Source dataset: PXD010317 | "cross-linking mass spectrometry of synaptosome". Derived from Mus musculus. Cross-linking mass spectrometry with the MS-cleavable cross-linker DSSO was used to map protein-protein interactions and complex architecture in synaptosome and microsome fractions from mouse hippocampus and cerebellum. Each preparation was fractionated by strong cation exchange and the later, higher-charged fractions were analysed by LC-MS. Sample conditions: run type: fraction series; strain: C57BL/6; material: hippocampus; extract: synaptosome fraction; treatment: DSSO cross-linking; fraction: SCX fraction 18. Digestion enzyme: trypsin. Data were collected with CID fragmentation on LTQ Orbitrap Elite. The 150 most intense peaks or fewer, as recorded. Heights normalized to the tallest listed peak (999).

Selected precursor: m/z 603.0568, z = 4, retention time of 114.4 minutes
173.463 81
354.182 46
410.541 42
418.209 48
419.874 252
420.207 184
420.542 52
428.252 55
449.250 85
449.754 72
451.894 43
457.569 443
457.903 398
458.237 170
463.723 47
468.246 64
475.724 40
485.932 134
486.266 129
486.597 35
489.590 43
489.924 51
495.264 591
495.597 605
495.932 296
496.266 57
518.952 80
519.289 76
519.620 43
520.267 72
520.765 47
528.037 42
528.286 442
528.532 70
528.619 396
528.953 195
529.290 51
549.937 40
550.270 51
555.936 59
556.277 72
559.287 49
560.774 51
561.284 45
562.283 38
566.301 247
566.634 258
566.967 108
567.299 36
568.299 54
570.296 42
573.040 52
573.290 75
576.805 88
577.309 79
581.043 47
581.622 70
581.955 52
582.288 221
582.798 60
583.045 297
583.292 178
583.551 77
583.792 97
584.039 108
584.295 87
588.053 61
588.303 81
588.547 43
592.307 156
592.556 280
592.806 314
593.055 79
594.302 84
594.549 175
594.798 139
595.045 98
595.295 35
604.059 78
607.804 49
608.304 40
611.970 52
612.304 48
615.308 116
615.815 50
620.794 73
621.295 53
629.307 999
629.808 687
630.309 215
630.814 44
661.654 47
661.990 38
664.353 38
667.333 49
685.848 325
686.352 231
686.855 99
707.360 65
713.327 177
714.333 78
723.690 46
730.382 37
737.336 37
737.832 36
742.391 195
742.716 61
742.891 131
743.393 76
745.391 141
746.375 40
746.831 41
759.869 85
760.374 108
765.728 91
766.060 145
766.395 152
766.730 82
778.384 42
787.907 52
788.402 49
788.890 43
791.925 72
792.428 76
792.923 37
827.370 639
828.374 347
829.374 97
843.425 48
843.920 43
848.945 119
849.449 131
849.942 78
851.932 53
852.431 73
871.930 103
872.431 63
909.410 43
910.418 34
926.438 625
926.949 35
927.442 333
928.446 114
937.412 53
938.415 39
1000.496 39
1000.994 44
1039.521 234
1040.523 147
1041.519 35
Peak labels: none made
Best candidate: unknown
Precursor neutral mass: 2408.198 Da